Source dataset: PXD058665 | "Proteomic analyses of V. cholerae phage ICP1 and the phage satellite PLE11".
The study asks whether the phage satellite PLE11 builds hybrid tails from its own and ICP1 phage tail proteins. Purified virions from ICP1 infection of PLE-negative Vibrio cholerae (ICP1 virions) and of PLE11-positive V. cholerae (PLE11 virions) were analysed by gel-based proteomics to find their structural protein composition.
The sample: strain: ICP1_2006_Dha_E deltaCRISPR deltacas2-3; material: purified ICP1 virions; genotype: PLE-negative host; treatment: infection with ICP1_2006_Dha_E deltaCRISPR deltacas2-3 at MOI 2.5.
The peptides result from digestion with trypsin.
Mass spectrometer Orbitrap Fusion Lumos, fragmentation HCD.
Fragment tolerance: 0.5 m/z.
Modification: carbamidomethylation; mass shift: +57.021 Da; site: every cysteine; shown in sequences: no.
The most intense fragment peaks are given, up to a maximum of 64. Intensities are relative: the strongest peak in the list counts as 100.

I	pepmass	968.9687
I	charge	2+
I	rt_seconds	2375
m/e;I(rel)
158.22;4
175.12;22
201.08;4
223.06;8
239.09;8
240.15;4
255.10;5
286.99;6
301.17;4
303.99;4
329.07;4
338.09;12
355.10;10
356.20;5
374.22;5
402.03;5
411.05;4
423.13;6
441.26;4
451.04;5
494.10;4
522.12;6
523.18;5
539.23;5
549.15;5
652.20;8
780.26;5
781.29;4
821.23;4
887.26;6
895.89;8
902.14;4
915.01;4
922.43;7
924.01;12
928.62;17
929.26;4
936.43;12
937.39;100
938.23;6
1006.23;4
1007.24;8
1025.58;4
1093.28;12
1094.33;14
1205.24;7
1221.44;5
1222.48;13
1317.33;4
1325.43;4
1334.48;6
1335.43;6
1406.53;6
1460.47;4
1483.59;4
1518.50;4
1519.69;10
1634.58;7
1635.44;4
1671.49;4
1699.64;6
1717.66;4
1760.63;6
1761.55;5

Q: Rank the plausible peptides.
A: M[+15.9949]RDLALQSANGTNSASER
Assignment confidence: 0.99

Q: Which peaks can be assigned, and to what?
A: 175.12 (y1); 1093.28 (y11); 895.89 (y17 2+); 549.15 (y5); 374.22 (y3-NH3); 402.03 (b3-NH3); 1221.44 (y12); 158.22 (y1-NH3); 821.23 (y8)

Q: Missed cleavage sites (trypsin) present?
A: Missed cleavage count: 1; located after R2.